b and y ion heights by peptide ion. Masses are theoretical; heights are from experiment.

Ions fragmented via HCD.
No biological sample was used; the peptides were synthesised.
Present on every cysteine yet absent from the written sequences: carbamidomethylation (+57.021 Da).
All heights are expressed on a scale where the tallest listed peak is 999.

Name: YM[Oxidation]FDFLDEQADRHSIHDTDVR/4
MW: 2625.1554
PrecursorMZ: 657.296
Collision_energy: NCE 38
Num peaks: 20
175.1190 171 y1
274.1874 999 y2
311.1060 72 b2
371.6776 48 y6(2+)
389.2143 12 y3
490.2620 134 y4
605.2889 115 y5
618.3156 86 y10(2+)
675.8291 12 y11(2+)
711.3477 22 y12(2+)
742.3478 104 y6
775.3770 49 y13(2+)
839.8983 120 y14(2+)
855.4319 38 y7
897.4117 159 y15(2+)
942.4639 21 y8
953.9537 78 y16(2+)
1027.4879 39 y17(2+)
1079.5228 13 y9
1085.0015 20 y18(2+)

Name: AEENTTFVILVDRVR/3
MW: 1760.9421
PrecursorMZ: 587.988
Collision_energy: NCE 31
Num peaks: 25
175.1190 100 y1
201.0870 759 b2
215.6479 46 y3(2+)
273.1613 3 y4(2+)
274.1874 22 y2
322.6956 10 y5(2+)
330.1296 62 b3
379.2376 39 y6(2+)
430.2885 170 y3
435.7796 87 y7(2+)
444.1725 11 b4
485.3138 143 y8(2+)
545.2202 11 b5
545.3154 11 y4
558.8480 295 y9(2+)
609.3719 344 y10(2+)
644.3839 12 y5
659.8957 290 y11(2+)
716.9172 488 y12(2+)
757.4679 17 y6
781.4385 999 y13(2+)
845.9598 82 y14(2+)
870.5519 12 y7
969.6204 7 y8
1116.6888 4 y9

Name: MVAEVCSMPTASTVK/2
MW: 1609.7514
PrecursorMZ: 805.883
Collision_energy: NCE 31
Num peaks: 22
147.1128 55 y1
231.1162 577 b2
246.1812 25 y2
302.1533 381 b3
347.2289 68 y3
417.7231 8 y8(2+)
431.1959 455 b4
434.2609 131 y4
505.2980 68 y5
530.2643 71 b5
541.2545 39 y10(2+)
590.7887 12 y11(2+)
606.3457 33 y6
690.8285 10 y13(2+)
703.3985 967 y7
777.3270 25 b7
834.4390 239 y8
921.4710 538 y9
1081.5016 999 y10
1180.5701 451 y11
1309.6127 174 y12
1380.6498 285 y13

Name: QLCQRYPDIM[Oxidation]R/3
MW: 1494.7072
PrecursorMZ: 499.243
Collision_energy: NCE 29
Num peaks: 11
175.1190 371 y1
218.1228 68 y3(2+)
242.1499 324 b2
324.1627 262 y5(2+)
435.2384 427 y3
483.7449 322 y7(2+)
547.7742 377 y8(2+)
550.2654 113 y4
627.7896 999 y9(2+)
647.3181 763 y5
684.3315 124 y10(2+)

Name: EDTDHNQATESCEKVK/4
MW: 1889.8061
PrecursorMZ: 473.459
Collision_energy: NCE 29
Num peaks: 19
147.1128 313 y1
245.0768 26 b2
246.1812 174 y2
327.4954 28 y8(3+)
332.1783 92 y5(2+)
374.2762 146 y3
375.6944 332 y6(2+)
440.2157 262 y7(2+)
477.5613 81 y12(3+)
490.7395 832 y8(2+)
503.3188 157 y4
515.9036 113 y13(3+)
526.2581 281 y9(2+)
549.5861 105 y14(3+)
663.3494 274 y5
712.2533 256 b6
750.3815 999 y6
879.4241 330 y7
980.4717 120 y8

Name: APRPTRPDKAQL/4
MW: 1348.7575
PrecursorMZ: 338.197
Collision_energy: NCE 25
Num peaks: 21
132.1019 40 y1
163.1028 3 b3(2+)
169.0972 2 b2
260.1605 3 y2
331.1976 4 y3
336.1898 3 y6(2+)
340.2036 4 b6(2+)
340.5297 4 b9(3+)
342.5294 7 y9(3+)
364.2087 2 b10(3+)
394.5632 29 y10(3+)
406.8949 5 b11(3+)
426.9141 999 y11(3+)
446.2434 28 b8(2+)
459.2926 3 y4
464.7642 4 y8(2+)
510.2909 43 b9(2+)
513.2905 29 y9(2+)
545.8094 2 b10(2+)
574.3195 80 y5
671.3723 7 y6

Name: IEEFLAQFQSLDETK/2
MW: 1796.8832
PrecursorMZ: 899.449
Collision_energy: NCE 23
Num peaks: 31
147.1128 65 y1
243.1339 250 b2
248.1605 111 y2
372.1765 260 b3
377.2031 74 y3
492.2300 193 y4
519.2449 352 b4
605.3141 57 y5
632.3290 270 b5
640.3301 18 y11(2+)
692.3461 325 y6
703.3661 248 b6
713.8643 62 y12(2+)
778.3856 164 y13(2+)
820.4047 255 y7
831.4247 182 b7
842.9069 36 y14(2+)
967.4731 538 y8
978.4931 114 b8
1095.5317 572 y9
1106.5516 108 b9
1166.5688 999 y10
1193.5837 37 b10
1279.6528 362 y11
1306.6677 33 b11
1421.6947 29 b12
1426.7213 201 y12
1550.7373 34 b13
1555.7639 152 y13
1651.7850 22 b14
1684.8065 13 y14

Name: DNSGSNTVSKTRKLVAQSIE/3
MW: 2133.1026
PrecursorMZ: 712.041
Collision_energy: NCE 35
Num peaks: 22
148.0604 940 y1
230.0771 999 b2
261.1445 409 y2
317.1092 122 b3
348.1765 57 y3
374.1306 22 b4
461.1627 31 b5
476.2351 30 y4
646.3406 20 y6
676.2533 32 b7
680.4014 77 y12(2+)
729.9355 41 y13(2+)
744.8919 59 b14(2+)
780.4594 96 y14(2+)
829.9446 77 b16(2+)
837.4809 53 y15(2+)
880.9969 69 y16(2+)
893.9739 59 b17(2+)
909.5076 160 y17(2+)
937.4899 237 b18(2+)
953.0236 229 y18(2+)
1144.6685 33 y10

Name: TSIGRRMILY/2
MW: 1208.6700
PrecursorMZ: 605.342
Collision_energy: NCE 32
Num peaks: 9
182.0812 999 y1
189.0870 136 b2
295.1652 344 y2
336.2010 163 b6(2+)
401.7213 105 b7(2+)
458.2633 181 b8(2+)
511.3024 199 y8(2+)
514.8053 433 b9(2+)
554.8184 191 y9(2+)

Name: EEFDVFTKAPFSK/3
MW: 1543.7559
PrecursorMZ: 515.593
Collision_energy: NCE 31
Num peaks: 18
147.1128 348 y1
234.1448 186 y2
239.6366 34 y4(2+)
259.0925 106 b2
339.2027 111 y6(2+)
381.2133 63 y3
389.7265 188 y7(2+)
463.2607 770 y8(2+)
478.2660 477 y4
512.7949 630 y9(2+)
549.3031 371 y5
570.3084 880 y10(2+)
643.8426 999 y11(2+)
677.3981 238 y6
708.3639 53 y12(2+)
778.4457 363 y7
925.5142 264 y8
1024.5826 36 y9

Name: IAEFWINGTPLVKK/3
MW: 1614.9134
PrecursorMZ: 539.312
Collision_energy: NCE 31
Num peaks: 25
147.1128 170 y1
185.1284 735 b2
275.2078 335 y2
292.7101 198 y5(2+)
314.1711 228 b3
343.2340 20 y6(2+)
371.7447 22 y7(2+)
374.2762 119 y3
428.7662 109 y8(2+)
461.2395 115 b4
485.3082 81 y9(2+)
487.3603 52 y4
578.3478 356 y10(2+)
584.4130 999 y5
647.3188 284 b5
651.8821 403 y11(2+)
685.4607 82 y6
716.4034 496 y12(2+)
742.4822 416 y7
751.9219 862 y13(2+)
760.4028 110 b6
856.5251 991 y8
931.4672 46 b8
969.6091 467 y9
1155.6885 117 y10

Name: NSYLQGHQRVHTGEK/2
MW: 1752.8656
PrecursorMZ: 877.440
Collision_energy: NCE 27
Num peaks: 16
333.1768 162 y3
365.1456 353 b3
434.2245 523 y4
571.2834 120 y5
695.3709 96 y12(2+)
739.8660 117 b13(2+)
776.9026 127 y13(2+)
804.3873 999 b14(2+)
820.4186 109 y14(2+)
826.4530 118 y7
954.5115 99 y8
1091.5704 120 y9
1148.5919 177 y10
1183.5967 186 b10
1276.6505 318 y11
1320.6556 304 b11

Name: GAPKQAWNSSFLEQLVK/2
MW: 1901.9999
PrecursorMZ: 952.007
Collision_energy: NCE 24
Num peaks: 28
147.1128 47 y1
226.1186 28 b3
246.1812 43 y2
354.2136 66 b4
359.2653 51 y3
482.2722 103 b5
487.3239 67 y4
553.3093 112 b6
616.3665 39 y5
729.4505 30 y6
739.3886 46 b7
772.8782 54 b14(2+)
775.4041 23 y13(2+)
829.4203 85 b15(2+)
853.4315 38 b8
876.5189 26 y7
878.9545 94 b16(2+)
887.9780 999 y15(2+)
940.4636 59 b9
963.5510 39 y8
1050.5830 92 y9
1164.6259 112 y10
1287.6481 34 b12
1350.7052 160 y11
1416.6907 36 b13
1421.7423 183 y12
1544.7493 33 b14
1549.8009 146 y13